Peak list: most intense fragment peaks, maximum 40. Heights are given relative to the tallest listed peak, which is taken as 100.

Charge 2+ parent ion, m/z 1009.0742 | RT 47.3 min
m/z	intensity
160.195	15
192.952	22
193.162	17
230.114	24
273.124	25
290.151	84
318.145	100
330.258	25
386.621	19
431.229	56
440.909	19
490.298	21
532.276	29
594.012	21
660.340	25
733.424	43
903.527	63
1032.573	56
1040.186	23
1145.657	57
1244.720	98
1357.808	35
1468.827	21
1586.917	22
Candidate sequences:
1) (+26.02)-QYLTQIVIEGITAAGGTKK, 0.90
Mods: an acetaldehyde adduct on the N-terminus | Share of listed intensity explained: 80% | Backbone bonds with an ion: 10 of 18 | From protein: Large ribosomal subunit protein bL21 (rplU, A5FJP5) | Precursor neutral mass: 2016.134 Da | Residues the ladder does not order: Q1-Y2, G10-I11, T12-A14, G15-K19
Interpreted peaks:
b2 318.15
y13 1244.72
a2 290.15
y10 903.53
y12 1145.66
b3 431.23
y11 1032.57
y8 733.42
y14 1357.81
b4 532.28
b5 660.34
int. TQ 230.11
y16 1586.92
y5 490.30
y15-NH3 1468.83

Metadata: Material from Flavobacterium johnsoniae UW101 was analysed. Proteins were digested with trypsin. MS instrument: Orbitrap Fusion Lumos.